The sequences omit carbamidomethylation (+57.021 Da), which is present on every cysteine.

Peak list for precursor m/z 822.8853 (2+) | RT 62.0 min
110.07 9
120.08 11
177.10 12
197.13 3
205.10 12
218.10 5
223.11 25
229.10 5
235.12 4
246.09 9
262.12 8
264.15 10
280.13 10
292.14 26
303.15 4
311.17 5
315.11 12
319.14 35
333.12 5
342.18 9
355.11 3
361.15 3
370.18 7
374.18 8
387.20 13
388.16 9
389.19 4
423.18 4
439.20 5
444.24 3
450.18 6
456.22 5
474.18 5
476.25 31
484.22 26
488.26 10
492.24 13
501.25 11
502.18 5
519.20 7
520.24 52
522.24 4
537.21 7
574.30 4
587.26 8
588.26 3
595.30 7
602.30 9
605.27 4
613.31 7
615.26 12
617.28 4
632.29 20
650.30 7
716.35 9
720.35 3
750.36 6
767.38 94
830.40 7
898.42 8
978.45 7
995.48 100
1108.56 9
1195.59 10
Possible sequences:
1) GFNMSIPMPGHPVNF (0.99)
Theoretical neutral mass: 1643.7589 Da | Mass error: -1.7 ppm | Order not shown by the fragments: G1-F2, P9-G10, P12-V13, N14-F15
Matched peaks:
- 280.13: y2
- 476.25: y4
- 613.31: y5
- 767.38: y7
- 898.42: y8
- 995.48: y9
- 1108.56: y10
- 1195.59: y11
- 205.10: b2
- 319.14: b3
- 450.18: b4
- 537.21: b5
- 650.30: b6
- 262.12: y2-H2O
- 750.36: y7-NH3
- 978.45: y9-NH3
- 519.20: b5-H2O
- 632.29: b6-H2O
- 177.10: a2
- 197.13: internal PV
- 218.10: internal NM-CO
- 229.10: internal PM
- 235.12: internal HP
- 246.09: internal NM
- 292.14: internal PGH
- 311.17: internal PVN
- 315.11: internal NMS-H2O
- 333.12: internal NMS
- 389.19: internal PGHP
- 423.18: internal MPGH
- 488.26: internal PGHPV
- 520.24: internal PMPGH
- 602.30: internal PGHPVN
- 617.28: internal PMPGHP
- 110.07: imm H
- 120.08: imm F

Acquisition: The sample under study is from Homo sapiens. Method used for fragmentation: HCD.